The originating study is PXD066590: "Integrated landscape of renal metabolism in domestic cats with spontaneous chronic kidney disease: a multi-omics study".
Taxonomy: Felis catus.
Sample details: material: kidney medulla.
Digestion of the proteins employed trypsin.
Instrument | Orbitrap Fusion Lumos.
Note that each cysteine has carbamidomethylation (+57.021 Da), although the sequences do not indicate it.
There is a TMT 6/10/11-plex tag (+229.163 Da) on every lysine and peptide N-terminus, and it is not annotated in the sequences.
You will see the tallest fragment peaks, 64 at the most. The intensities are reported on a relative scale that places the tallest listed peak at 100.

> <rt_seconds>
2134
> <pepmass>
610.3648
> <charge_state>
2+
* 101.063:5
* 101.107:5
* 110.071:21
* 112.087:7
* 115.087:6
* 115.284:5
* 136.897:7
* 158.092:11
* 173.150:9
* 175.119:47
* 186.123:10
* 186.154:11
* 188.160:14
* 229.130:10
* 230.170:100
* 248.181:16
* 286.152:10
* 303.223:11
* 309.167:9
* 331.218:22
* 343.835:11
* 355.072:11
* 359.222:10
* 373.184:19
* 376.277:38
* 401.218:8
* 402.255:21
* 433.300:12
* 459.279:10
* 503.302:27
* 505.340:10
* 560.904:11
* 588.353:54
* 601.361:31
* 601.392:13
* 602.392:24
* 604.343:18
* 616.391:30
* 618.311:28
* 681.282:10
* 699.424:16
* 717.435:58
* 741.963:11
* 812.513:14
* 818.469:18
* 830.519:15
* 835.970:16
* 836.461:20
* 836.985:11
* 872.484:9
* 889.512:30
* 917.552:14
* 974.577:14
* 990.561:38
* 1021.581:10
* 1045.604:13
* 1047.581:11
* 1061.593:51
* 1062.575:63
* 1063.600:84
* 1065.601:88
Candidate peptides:
1) TATLTISGAR (prob. 99%)
Monoisotopic mass: 1218.7135 Da
Explained intensity: 43%
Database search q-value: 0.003
Observed mass: 1218.715 Da
Fragment annotation: immonium R-17 at 112.087, y1-17 at 158.092, y1 at 175.119, y2-17 at 229.130, intact tag at 230.170, y3-17 at 286.152, a1 at 303.223, b1 at 331.218, y7^2+ at 359.222, y4-17 at 373.184, b2 at 402.255, b3 at 503.302, prec-18^2+ at 601.361, y6 at 604.343, b4 at 616.391, b5-18 at 699.424, b5 at 717.435, b6-18 at 812.513, y8 at 818.469, b6 at 830.519, y9-17 at 872.484, y9 at 889.512, b7 at 917.552, b8 at 974.577, b9 at 1045.604